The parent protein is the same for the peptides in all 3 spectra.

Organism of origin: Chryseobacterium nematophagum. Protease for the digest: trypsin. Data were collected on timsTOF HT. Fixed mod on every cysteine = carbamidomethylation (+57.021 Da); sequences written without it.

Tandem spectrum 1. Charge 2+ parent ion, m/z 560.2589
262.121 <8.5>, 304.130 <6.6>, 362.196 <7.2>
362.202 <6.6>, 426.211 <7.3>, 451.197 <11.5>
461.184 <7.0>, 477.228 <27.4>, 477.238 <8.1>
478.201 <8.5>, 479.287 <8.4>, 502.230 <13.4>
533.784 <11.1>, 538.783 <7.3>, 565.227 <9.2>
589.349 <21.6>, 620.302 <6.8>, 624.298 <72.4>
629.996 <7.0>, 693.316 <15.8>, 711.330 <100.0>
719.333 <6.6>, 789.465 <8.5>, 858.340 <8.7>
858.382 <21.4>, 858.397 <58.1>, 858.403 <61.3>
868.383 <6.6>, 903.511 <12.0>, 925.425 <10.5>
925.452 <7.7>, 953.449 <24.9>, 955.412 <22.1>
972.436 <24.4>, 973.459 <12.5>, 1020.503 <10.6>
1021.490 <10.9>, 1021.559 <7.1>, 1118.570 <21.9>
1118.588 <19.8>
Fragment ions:
m/z 362.202: y3
m/z 477.228: y4
m/z 624.298: y5
m/z 711.330: y6
m/z 858.397: y7
m/z 972.436: y8
m/z 262.121: b2
m/z 693.316: y6-18
m/z 478.201: b4-18
Candidate peptides: {"FNFSFDNTK": "confident, 99%"}

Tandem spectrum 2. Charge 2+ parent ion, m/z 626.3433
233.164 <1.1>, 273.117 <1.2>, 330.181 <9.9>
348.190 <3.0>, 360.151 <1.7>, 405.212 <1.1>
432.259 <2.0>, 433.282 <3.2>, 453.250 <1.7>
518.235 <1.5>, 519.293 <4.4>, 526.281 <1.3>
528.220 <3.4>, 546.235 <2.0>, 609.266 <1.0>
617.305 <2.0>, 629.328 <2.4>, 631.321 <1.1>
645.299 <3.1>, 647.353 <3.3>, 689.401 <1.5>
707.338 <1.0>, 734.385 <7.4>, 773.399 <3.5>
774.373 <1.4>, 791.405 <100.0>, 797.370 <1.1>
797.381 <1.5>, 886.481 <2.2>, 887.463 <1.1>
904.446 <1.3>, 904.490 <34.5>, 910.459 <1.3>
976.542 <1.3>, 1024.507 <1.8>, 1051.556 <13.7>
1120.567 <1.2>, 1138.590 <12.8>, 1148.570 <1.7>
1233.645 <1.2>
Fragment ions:
m/z 432.259: y3
m/z 519.293: y4
m/z 647.353: y5
m/z 734.385: y6
m/z 791.405: y7
m/z 904.490: y8
m/z 1051.556: y9
m/z 526.281: y9^2+
m/z 1138.590: y10
m/z 348.190: b3
m/z 773.399: y7-18
m/z 774.373: y7-17
m/z 886.481: y8-18
m/z 887.463: y8-17
m/z 330.181: b3-18
m/z 360.151: internal GSQS
m/z 405.212: internal SFIG
Candidate peptides: {"LSFIGSQSWVK": "confident, 99%"}

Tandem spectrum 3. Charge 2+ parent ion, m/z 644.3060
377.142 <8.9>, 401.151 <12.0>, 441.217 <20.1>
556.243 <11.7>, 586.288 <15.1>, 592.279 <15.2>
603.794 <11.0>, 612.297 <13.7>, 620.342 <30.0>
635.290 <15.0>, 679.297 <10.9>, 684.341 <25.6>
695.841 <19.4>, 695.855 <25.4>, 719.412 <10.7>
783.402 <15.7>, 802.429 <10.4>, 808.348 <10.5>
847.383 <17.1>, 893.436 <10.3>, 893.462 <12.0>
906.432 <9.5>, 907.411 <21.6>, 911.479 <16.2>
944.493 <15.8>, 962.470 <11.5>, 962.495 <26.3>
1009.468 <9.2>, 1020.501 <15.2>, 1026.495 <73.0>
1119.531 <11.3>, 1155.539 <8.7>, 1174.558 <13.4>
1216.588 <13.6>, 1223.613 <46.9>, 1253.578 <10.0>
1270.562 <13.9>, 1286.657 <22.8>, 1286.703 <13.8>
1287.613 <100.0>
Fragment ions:
m/z 441.217: y3
m/z 556.243: y4
m/z 684.341: y5
m/z 783.402: y6
m/z 911.479: y7
m/z 1026.495: y8
m/z 377.142: b3
m/z 847.383: b7
m/z 620.342: y5-64
m/z 719.412: y6-64
m/z 893.462: y7-18
m/z 962.495: y8-64
m/z 1009.468: y8-17
m/z 1155.539: y9-18
m/z 635.290: prec-18^2+
Candidate peptides: {"NFDQVKDFM(+15.99)K": "confident, 99%"}

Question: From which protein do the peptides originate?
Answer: Thiol-activated cytolysin (D1632_06860, A0A3M7LD21).

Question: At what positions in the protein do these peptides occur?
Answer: FNFSFDNTK (203-211), LSFIGSQSWVK (233-243), NFDQVKDFMK (333-342).

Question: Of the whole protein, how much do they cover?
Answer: Sequence coverage is 6% (30 of 537 residues).